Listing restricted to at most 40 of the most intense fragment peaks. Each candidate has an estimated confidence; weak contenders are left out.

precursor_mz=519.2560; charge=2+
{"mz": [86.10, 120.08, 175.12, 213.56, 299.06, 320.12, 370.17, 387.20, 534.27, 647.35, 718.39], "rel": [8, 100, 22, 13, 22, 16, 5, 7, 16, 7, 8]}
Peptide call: DGFALFPDR, 0.99
Molecular formula: C48H68N12O14
Calculated mass: 1036.4978 Da
Error: -0.3 ppm
Backbone bonds with an ion: 5 of 8
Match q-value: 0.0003
From protein: Threonine--tRNA ligase (thrS, A0A147F646)
Protein positions: 7-15
Marked peaks: 120.08 (F immonium), 175.12 (y1), 534.27 (y4), 320.12 (b3), 718.39 (y6), 86.10 (L/I immonium), 647.35 (y5), 387.20 (y3), 370.17 (y3-NH3)

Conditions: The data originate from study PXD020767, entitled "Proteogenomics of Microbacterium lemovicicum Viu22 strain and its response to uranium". The sample derives from Microbacterium sp. LEw-1055. Proteins were cut into peptides with trypsin. Acquisition instrument: Q Exactive HF.